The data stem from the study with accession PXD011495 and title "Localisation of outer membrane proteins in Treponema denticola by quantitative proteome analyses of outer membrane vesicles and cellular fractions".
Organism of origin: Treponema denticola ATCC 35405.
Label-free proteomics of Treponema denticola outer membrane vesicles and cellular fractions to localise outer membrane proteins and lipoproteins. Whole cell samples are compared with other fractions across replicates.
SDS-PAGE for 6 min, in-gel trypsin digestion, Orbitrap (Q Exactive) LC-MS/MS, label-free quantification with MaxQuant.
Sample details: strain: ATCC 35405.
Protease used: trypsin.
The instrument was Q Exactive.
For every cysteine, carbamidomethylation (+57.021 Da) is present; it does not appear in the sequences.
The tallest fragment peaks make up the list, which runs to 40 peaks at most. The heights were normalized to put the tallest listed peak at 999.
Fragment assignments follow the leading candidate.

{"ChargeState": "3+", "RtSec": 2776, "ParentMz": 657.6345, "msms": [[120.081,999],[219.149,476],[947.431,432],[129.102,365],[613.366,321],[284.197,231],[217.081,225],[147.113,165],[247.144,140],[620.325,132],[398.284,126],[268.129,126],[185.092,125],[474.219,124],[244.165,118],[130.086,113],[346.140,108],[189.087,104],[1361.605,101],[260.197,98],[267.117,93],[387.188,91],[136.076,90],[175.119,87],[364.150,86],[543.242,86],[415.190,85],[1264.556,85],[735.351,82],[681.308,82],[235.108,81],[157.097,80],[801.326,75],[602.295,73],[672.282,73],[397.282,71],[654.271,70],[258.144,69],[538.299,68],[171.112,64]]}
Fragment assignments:
  147.113 y1 +K
  620.325 y5
  735.351 y6 +D
  947.431 y8 +PD
  474.219 y8²⁺
  1264.556 y11 +STE
  1361.605 y12 +P
  681.308 y12²⁺
  247.144 b2 +VF
  129.102 y1-H2O
  130.086 y1-NH3
  258.144 y2-H2O
  387.188 y3-H2O
  219.149 a2
  157.097 int(PS-CO)
  185.092 int(PS)
  189.087 int(ST)
  217.081 int(SE)
  235.108 int(FS)
  346.140 int(FSE-H2O)
  364.150 int(FSE)
  543.242 int(PDDSK)
  672.282 int(PDDSKE)
  120.081 imm(F)
Ranked matches: {"VFSEFPSTEPDDSKEEK": "90%"}
Formula: C86H127N19O34
Calculated mass: 1969.8793 Da
Precursor error: +1.2 ppm
Bonds covered: 7 of 16
Source protein: Outer membrane lipoprotein BamD-like domain-containing protein (TDE_1498, Q73ML0)
Residues: 211-227
Protein's organism: Treponema denticola
Residues whose order the peaks leave open: V1-F2, S3-F5, S7-E9, P10-D11, S13-E16